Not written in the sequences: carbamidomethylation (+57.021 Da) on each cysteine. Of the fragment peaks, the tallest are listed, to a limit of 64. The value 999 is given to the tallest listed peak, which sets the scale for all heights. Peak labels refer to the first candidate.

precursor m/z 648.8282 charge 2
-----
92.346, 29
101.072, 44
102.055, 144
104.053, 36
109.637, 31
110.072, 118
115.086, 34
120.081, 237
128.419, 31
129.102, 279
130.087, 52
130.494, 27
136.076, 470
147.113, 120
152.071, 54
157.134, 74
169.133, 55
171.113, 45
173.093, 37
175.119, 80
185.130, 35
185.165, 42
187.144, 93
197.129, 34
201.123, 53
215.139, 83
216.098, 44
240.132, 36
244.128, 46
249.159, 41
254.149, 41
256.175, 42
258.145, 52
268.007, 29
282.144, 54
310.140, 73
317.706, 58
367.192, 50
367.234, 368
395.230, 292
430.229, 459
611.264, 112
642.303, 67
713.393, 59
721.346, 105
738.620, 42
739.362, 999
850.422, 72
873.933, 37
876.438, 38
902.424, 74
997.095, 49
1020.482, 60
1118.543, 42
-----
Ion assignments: 147.113 = y1 +K, 430.229 = y4 +PGE, 642.303 = y6 +PD, 739.362 = y7 +P, 902.424 = y8 +Y, 282.144 = b3 +(pyro)-QGL, 395.230 = b4 +L, 129.102 = y1-H2O, 130.087 = y1-NH3, 258.145 = y2-H2O, 721.346 = y7-H2O, 254.149 = a3, 367.234 = a4, 171.113 = int(GL), 310.140 = int(PPD), 101.072 = imm(Q), 102.055 = imm(E), 136.076 = imm(Y)
Proposed peptides:
#1 (pyro)-QGLLYPPDPGEK - 99%
Modifications: cyclisation to pyroglutamate on the N-terminus
Chemical formula: C60H89N13O19
Calculated mass: 1295.6398 Da
Cleavages seen: 6 of 11
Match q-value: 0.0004
Protein: Glycolate oxidase, subunit GlcD (ANACAC_01345, B0MCQ3)
Location: 132-143
Observed mass: 1295.642 Da
Residues the ladder does not order: Q1-L3, P7-D8, P9-E11

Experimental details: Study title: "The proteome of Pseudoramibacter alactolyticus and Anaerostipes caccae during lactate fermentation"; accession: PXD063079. Species listed for the study: Anaerostipes caccae and Pseudoramibacter alactolyticus. Sample details: material: cells; time: mid-exponential phase. Digest: trypsin. How were the spectra acquired? On Q Exactive, using HCD.